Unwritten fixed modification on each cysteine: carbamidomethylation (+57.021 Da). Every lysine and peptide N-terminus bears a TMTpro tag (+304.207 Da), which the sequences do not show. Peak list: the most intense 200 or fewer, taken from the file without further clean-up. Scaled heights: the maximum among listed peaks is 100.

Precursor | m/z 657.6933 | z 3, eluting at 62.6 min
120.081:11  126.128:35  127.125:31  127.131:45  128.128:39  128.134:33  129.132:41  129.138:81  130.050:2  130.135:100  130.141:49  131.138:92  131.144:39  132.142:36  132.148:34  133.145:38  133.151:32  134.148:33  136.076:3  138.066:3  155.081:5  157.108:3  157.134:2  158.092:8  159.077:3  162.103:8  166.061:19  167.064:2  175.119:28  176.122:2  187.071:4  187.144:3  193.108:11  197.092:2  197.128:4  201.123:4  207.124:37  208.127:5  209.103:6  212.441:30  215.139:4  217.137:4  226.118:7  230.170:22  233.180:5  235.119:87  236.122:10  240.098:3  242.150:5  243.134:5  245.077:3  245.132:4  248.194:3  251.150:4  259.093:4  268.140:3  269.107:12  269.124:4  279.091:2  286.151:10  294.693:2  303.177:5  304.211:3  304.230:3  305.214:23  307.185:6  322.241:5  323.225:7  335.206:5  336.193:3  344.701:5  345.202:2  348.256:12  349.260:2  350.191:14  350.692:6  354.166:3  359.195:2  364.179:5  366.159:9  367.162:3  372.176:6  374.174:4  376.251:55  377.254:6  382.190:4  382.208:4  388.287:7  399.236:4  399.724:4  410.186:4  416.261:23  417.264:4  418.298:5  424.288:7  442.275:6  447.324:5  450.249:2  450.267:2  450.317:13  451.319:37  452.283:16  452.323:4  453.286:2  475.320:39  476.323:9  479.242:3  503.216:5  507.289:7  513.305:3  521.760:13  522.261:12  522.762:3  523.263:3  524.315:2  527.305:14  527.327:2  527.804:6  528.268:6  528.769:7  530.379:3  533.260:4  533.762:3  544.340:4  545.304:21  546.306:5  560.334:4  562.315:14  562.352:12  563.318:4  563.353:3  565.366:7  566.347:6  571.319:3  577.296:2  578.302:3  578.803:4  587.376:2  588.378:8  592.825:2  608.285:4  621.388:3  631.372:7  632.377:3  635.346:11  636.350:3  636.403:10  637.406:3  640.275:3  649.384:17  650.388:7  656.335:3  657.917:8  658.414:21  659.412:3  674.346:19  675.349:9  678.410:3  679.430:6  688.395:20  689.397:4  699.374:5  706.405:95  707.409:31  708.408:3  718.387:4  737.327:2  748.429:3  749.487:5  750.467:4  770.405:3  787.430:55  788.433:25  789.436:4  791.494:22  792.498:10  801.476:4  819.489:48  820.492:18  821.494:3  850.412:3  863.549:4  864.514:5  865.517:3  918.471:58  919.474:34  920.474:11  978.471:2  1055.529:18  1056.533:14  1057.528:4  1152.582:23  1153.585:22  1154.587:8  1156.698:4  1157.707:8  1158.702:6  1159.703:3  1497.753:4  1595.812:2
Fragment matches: tag reporter = 130.135, b5 = 706.405, tag reporter = 131.138, internal-PH = 235.119, tag reporter = 129.138, y7 = 918.471, y6 = 787.430, b1 = 376.251, tag reporter = 130.141, b6 = 819.489, tag reporter = 127.131, tag reporter = 129.132, tag reporter = 128.128, b2 = 475.320, tag reporter = 131.144, tag reporter = 133.145, internal-PH-CO = 207.124, tag reporter = 132.142, tag reporter = 126.128, y7 M+1 = 919.474, tag reporter = 132.148, tag reporter = 128.134, tag reporter = 134.148, tag reporter = 133.151, b5 M+1 = 707.409, tag reporter = 127.125, y1 = 175.119, y6 M+1 = 788.433, y3 = 416.261, cleaved tag = 305.214, y9 = 1152.582, y9 M+1 = 1153.585, a6 = 791.494, y4 = 545.304, b5-H2O = 688.395, y5 = 674.346, y8 = 1055.529, b6 M+1 = 820.492, b4 = 649.384, b8^2 = 527.305, y8 M+1 = 1056.533, a1 = 348.256, internal-HM = 269.107, b3 = 562.352, y7 M+2 = 920.474, internal-PH M+1 = 236.122, y2-NH3 = 286.151, a6 M+1 = 792.498, b2 M+1 = 476.323, internal-PHM = 366.159, y5 M+1 = 675.349, y9 M+2 = 1154.587, y1-NH3 = 158.092, b4-H2O = 631.372, b4 M+1 = 650.388, y8^2 M+1 = 528.769, internal-IEE = 372.176, y8^2 = 528.268, b8^2 M+1 = 527.804, b1 M+1 = 377.254, internal-PH-CO M+1 = 208.127, internal-IE = 243.134, internal-LQ = 242.150, y2 = 303.177, a2 = 447.324, y4 M+1 = 546.306, internal-MIEE = 503.216, y6 M+2 = 789.436, y8 M+2 = 1057.528, internal-HMI = 382.190, internal-MI-CO = 217.137, b3-H2O = 544.340, y3 M+1 = 417.264, internal-EE = 259.093, b5-H2O M+1 = 689.397, y3-NH3 = 399.236, internal-MI = 245.132, b6-H2O = 801.476, internal-IE-CO = 215.139, internal-PHMIE = 608.285, internal-MIE = 374.174, b6 M+2 = 821.494, b4-H2O M+1 = 632.377, internal-IEE-H2O = 354.166, b5 M+2 = 708.408, a4 = 621.388, internal-LPHM = 479.242, internal-PHM M+1 = 367.162, a5 = 678.410, y1-H2O = 157.108, b3 M+1 = 563.353, y6-NH3 = 770.405, internal-PHMIEE = 737.327, y1 M+1 = 176.122, a1 M+1 = 349.260, b9^2 = 592.825, y14 = 1595.812
Best candidate: AVSSGLPHMIEELQR - 0.99
Chemical formula: C79[13C]7H144N22[15N]2O26S
Calculated mass: 1970.0580 Da
Error: +0.0 ppm
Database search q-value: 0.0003
Residues whose order the peaks leave open: none

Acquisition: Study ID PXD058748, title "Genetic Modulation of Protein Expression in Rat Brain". Species of origin: Rattus norvegicus. Sample conditions: material: whole brain. The proteins were cleaved with trypsin. Mass spectrometer Orbitrap Fusion, fragmentation HCD.